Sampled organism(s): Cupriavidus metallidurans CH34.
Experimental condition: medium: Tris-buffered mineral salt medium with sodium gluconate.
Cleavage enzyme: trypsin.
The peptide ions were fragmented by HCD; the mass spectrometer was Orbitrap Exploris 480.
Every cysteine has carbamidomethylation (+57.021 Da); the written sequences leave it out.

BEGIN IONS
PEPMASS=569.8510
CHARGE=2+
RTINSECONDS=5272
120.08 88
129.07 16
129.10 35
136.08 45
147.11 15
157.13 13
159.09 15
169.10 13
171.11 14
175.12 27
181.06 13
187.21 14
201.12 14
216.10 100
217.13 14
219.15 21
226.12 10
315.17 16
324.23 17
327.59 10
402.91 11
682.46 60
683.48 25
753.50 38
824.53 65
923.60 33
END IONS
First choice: TNVAAPLLLAR, confident
Modifications: none
Precursor mass error: +0.4 ppm
Species: Cupriavidus metallidurans
Matched peaks:
b(2) 216.10
y(8) 824.53
y(6) 682.46
y(7) 753.50
y(9) 923.60
y(1) 175.12
internal-PLL 324.23
b(3) 315.17
internal-VA 171.11
internal-AP 169.10